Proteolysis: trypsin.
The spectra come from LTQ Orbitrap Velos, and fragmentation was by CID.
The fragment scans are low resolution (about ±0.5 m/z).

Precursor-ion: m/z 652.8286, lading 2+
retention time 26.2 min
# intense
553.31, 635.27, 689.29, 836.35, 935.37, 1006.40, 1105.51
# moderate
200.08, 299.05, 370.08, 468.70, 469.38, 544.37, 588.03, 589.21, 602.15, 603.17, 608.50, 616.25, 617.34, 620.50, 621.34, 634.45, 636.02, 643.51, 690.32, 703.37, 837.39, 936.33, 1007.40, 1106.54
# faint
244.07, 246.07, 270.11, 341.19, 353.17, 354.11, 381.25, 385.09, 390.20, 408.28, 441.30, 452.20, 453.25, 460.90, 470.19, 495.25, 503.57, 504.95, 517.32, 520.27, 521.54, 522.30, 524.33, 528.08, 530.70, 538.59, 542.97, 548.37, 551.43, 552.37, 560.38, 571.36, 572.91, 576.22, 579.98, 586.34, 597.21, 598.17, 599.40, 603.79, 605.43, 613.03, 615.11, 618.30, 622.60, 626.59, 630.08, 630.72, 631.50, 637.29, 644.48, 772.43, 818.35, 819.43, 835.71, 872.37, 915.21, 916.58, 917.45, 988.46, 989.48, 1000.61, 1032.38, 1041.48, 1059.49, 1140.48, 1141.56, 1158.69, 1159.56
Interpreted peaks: 246.07: y2, 390.20: y4, 602.15: y6, 689.29: y7, 836.35: y8, 935.37: y9, 468.70: y9(2+), 1006.40: y10, 1105.51: y11, 553.31: y11(2+), 200.08: b2, 299.05: b3, 370.08: b4, 469.38: b5, 616.25: b6, 703.37: b7, 1059.49: b11, 818.35: y8-H2O, 917.45: y9-H2O, 988.46: y10-H2O, 544.37: y11-H2O(2+), 353.17: b4-NH3, 452.20: b5-NH3, 598.17: b6-H2O, 1041.48: b11-H2O, 1140.48: b12-H2O, 441.30: a5, 643.51: parent-H2O(2+), 453.25: b5-NH3+i, 617.34: b6+i, 690.32: y7+i, 819.43: y8-H2O+i, 837.39: y8+i, 936.33: y9+i, 1007.40: y10+i, 1106.54: y11+i
Possible peptides:
1. AQVAVM(+15.99)SPDGSVK [0.99]
Modified residues: oxidation on M6; Molecular formula: C54H93N15O20S; Calculated mass: 1303.6442 Da; Mass error: -1.2 ppm; Backbone bonds with an ion: 8 of 12; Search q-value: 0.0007; Order not shown by the fragments: A1-Q2, P8-D9, G10-S11, V12-K13